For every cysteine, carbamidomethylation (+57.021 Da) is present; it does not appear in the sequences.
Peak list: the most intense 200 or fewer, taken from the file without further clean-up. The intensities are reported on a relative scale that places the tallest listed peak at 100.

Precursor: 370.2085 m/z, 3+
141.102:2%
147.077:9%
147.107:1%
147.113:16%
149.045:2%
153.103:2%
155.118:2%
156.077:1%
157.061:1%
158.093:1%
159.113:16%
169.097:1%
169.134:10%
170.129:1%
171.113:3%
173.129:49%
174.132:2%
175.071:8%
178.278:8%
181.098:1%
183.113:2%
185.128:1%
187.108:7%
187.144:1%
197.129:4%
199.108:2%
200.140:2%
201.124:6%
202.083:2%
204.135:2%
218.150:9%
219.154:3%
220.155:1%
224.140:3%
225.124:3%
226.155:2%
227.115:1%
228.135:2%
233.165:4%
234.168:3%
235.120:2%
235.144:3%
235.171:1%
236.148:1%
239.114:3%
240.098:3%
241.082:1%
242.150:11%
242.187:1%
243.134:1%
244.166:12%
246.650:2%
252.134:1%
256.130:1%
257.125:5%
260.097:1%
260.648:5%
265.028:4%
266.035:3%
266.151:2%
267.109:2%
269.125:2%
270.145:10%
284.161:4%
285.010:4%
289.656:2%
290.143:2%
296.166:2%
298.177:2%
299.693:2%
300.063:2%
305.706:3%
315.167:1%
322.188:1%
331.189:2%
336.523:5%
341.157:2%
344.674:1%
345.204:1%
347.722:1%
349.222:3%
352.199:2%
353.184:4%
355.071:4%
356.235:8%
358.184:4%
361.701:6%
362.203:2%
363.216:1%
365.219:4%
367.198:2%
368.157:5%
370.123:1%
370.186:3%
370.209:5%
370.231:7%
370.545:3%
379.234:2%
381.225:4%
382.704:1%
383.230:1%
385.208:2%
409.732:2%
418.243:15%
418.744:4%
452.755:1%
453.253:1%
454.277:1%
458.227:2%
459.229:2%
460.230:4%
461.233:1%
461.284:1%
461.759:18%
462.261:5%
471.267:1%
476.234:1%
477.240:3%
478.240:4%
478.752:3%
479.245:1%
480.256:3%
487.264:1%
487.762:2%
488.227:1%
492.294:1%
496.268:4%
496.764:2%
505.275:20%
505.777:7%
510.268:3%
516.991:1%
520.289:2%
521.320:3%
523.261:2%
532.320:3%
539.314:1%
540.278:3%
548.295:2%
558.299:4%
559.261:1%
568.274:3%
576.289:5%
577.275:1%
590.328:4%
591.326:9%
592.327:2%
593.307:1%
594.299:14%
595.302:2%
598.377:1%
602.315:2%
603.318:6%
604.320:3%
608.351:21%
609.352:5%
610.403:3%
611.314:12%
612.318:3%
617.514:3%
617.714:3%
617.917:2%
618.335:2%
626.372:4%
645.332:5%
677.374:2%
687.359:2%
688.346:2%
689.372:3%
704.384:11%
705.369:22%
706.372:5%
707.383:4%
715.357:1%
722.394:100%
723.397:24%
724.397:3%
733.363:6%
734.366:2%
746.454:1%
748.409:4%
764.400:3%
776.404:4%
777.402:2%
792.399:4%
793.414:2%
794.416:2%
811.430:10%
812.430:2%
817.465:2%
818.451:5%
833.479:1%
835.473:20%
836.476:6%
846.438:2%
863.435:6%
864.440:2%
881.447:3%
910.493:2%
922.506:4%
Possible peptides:
  VSSINSRFAK [very strong]
Modifications: none
Share of listed intensity explained: 48%
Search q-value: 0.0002
Order not fixed by the main ion series: none
Marked peaks: y6 = 722.394; y6 13C = 723.397; y6-NH3 = 705.369; y5 = 608.351; y7 = 835.473; y9++ = 505.275; y8++ = 461.759; y1 = 147.113; a2 = 159.113; y7++ = 418.243; y6-H2O = 704.384; internal SS-CO = 147.077; y2 = 218.150; y5-NH3 = 591.326; internal SS = 175.071; y9++ 13C = 505.777; b2 = 187.108; y2-NH3 = 201.124; y7 13C = 836.476; y6++ = 361.701; y8++ 13C = 462.261; y5 13C = 609.352; y7-NH3 = 818.451; p+++ = 370.209; y9-H2O++ = 496.268; y7++ 13C = 418.744; y3 = 365.219; y8 = 922.506; internal NSR = 358.184; y6-NH3++ = 353.184; y6 13C2 = 724.397; y4 = 521.320; y2 13C = 219.154; p+++ 13C = 370.545; y5-NH3 13C = 592.327; y9-NH3++ = 496.764; y2-H2O = 200.140; internal IN = 228.135; y7-H2O = 817.465; internal NS = 202.083; y7-NH3++ = 409.732; y5-NH3++ = 296.166; y6++ 13C = 362.203; y3++ = 183.113; y8-H2O++ 13C = 453.253; b3-H2O = 256.130; internal SIN = 315.167; y8-H2O++ = 452.755; internal SS-H2O = 157.061; b2-H2O = 169.097; y2 13C2 = 220.155; internal INSR = 471.267
Likely interfering peptide: IYSTLAGTRK [z=3] - y4 = 461.284; y5 = 532.320; b7 = 706.372; y7 = 746.454; y8 = 833.479

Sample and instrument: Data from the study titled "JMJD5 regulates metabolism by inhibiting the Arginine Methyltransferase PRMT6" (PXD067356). Organisms in this study: Homo sapiens and Mus musculus. Sample conditions: genotype: JMJD5 wild type. Enzyme: trypsin. Fragmentation was carried out by HCD, with Orbitrap Fusion Lumos as the instrument.